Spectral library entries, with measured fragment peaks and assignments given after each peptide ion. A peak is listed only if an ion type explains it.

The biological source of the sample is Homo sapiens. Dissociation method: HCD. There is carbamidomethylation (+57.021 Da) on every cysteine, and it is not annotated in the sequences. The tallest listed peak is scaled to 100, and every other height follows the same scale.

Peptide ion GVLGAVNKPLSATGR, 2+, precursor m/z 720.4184
> 129.103 15 "a2"
> 157.098 7 "b2"
> 171.113 3 "LG internal"
> 175.119 3 "y1"
> 214.119 4 "VN internal"
> 228.135 4 "GAV internal"
> 242.151 5 "LGA internal"
> 243.146 9 "NK internal"
> 270.181 5 "b3"
> 285.156 9 "AVN internal"
> 299.208 3 "a4"
> 316.161 3 "y3-NH3"
> 327.203 7 "b4"
> 333.188 4 "y3"
> 341.220 4 "VLGA internal"
> 370.246 16 "a5"
> 398.241 24 "b5"
> 404.226 4 "y4"
> 415.248 3 "y8++"
> 469.314 8 "a6"
> 472.272 4 "y9++"
> 491.260 7 "y5"
> 497.309 11 "b6"
> 521.805 7 "y10++"
> 557.325 7 "y11++"
> 577.320 3 "y12-NH3++"
> 583.357 3 "a7"
> 585.835 27 "y12++"
> 594.323 4 "b7-NH3"
> 604.345 4 "y6"
> 611.354 4 "b7"
> 633.864 3 "y13-NH3++"
> 642.377 40 "y13++"
> 701.395 100 "y7"
> 711.418 3 "p-H2O++"
> 711.911 16 "p-NH3++"
> 739.444 3 "b8"
> 829.490 21 "y8"
> 926.511 4 "y9-NH3"
> 943.534 54 "y9"
> 1025.575 3 "y10-NH3"
> 1042.602 26 "y10"
> 1113.645 8 "y11"
> 1153.637 3 "y12-NH3"
> 1170.663 24 "y12"
> 1283.749 6 "y13"
Est. probability: 99%

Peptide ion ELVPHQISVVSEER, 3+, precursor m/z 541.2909
> 102.055 54 "a1"
> 110.072 53 "immonium H"
> 158.092 19 "y1-NH3"
> 175.119 87 "y1"
> 215.139 77 "a2"
> 225.123 18 "b2-H2O"
> 243.134 37 "b2"
> 304.162 34 "y2"
> 363.175 17 "PHQ internal"
> 433.205 12 "y3"
> 520.235 75 "y4"
> 563.296 15 "PHQIS internal"
> 592.310 20 "y10++"
> 619.307 100 "y5"
> 686.360 12 "b6-H2O"
> 718.377 37 "y6"
> 799.454 13 "b7-H2O"
> 805.410 16 "y7"
> 886.472 12 "b8-H2O"
> 918.488 13 "y8"
> 1046.541 15 "y9"
Est. probability: 99%

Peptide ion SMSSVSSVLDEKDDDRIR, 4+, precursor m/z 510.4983
> 191.085 69 "a2"
> 219.080 27 "b2"
> 280.168 19 "y4++"
> 505.997 6 "p-H2O++++"
> 506.246 34 "p-NH3++++"
> 506.496 29 "p-NH3++++ iso1"
> 516.594 21 "y13+++"
> 523.764 6 "y8++"
> 549.615 14 "y14+++"
> 549.950 21 "y14+++ iso1"
> 578.629 10 "y15+++"
> 578.962 12 "y15+++ iso1"
> 579.297 17 "y15+++ iso2"
> 581.280 16 "y9++"
> 607.637 62 "y16+++"
> 607.971 100 "y16+++ iso1"
> 637.821 23 "y10++"
> 657.324 5 "y5-NH3"
> 687.347 6 "y11++"
> 730.874 27 "y12++"
> 774.386 89 "y13++"
> 823.924 13 "y14++"
> 824.424 21 "y14++ iso1"
Est. probability: 99%

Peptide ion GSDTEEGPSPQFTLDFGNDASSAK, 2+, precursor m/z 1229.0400
> 129.103 5 "y1-H2O"
> 147.113 6 "y1"
> 217.084 4 "DT internal"
> 218.151 12 "y2"
> 226.119 14 "PQ internal"
> 231.099 4 "TE internal"
> 305.183 17 "y3"
> 361.139 5 "b4"
> 373.190 3 "PQF internal"
> 392.215 23 "y4"
> 463.250 21 "y5"
> 472.168 20 "b5-H2O"
> 490.179 5 "b5"
> 578.276 14 "y6"
> 601.216 24 "b6-H2O"
> 619.220 21 "b6"
> 658.235 12 "b7-H2O"
> 676.246 14 "b7"
> 749.344 48 "y8"
> 799.387 32 "y15++"
> 842.317 29 "b9-H2O"
> 860.325 30 "b9"
> 891.426 21 "y17++"
> 896.413 61 "y9"
> 911.424 4 "y18-NH3++"
> 919.932 24 "y18++"
> 920.440 30 "y18++ iso1"
> 984.455 15 "y19++"
> 1011.439 67 "y10"
> 1067.430 4 "b11-H2O"
> 1085.440 7 "b11"
> 1124.528 36 "y11"
> 1220.533 24 "p-NH3++"
> 1225.574 45 "y12"
> 1372.643 36 "y13"
> 1561.678 6 "b15"
> 1597.755 100 "y15"
> 1684.806 7 "y16"
> 1781.835 39 "y17"
> 1838.866 42 "y18"
Est. probability: 99%

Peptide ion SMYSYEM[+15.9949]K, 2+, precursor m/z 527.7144
> 129.102 3 "y1-H2O"
> 136.076 51 "immonium Y"
> 147.113 4 "y1"
> 191.085 100 "a2"
> 219.079 32 "b2"
> 223.107 11 "YS-CO internal"
> 233.093 3 "YS-H2O internal"
> 251.102 16 "YS internal"
> 265.117 1 "YE-CO internal"
> 276.137 16 "y2-H2O"
> 293.112 15 "YE internal"
> 294.147 22 "y2"
> 362.133 3 "SYE-H2O internal"
> 364.130 2 "b3-H2O"
> 380.145 24 "SYE internal"
> 382.142 5 "b3"
> 396.155 12 "YSY-H2O internal"
> 405.180 12 "y3-H2O"
> 414.164 5 "YSY internal"
> 418.677 3 "y6++"
> 423.190 9 "y3"
> 543.208 24 "YSYE internal"
> 568.246 3 "y4-H2O"
> 586.253 18 "y4"
> 655.276 4 "y5-H2O"
> 673.285 43 "y5"
> 818.335 10 "y6-H2O"
> 836.348 98 "y6"
> 967.389 2 "y7"
Est. probability: 99%

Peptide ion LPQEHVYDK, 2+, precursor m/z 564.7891
> 110.072 16 "immonium H"
> 129.103 18 "y1-H2O"
> 130.087 21 "y1-NH3"
> 136.076 3 "immonium Y"
> 147.113 26 "y1"
> 183.150 14 "a2"
> 209.140 3 "HV-CO internal"
> 211.145 9 "b2"
> 226.119 29 "PQ internal"
> 237.135 7 "HV internal"
> 239.115 11 "EH-CO internal"
> 244.130 8 "y2-H2O"
> 249.099 6 "EH-H2O internal"
> 262.141 29 "y2"
> 267.110 7 "EH internal"
> 355.163 15 "PQE internal"
> 366.179 8 "EHV internal"
> 395.167 3 "QEH internal"
> 425.204 35 "y3"
> 450.719 10 "y7-H2O++"
> 492.221 14 "PQEH internal"
> 499.244 7 "y8-H2O++"
> 508.248 100 "y8++"
> 515.229 7 "HVYD internal"
> 524.274 14 "y4"
> 591.289 21 "PQEHV internal"
> 661.333 20 "y5"
> 704.373 8 "b6"
> 754.352 19 "PQEHVY internal"
> 790.378 26 "y6"
> 900.425 9 "y7-H2O"
> 901.412 19 "y7-NH3"
> 918.432 19 "y7"
> 1015.487 14 "y8"
Est. probability: 99%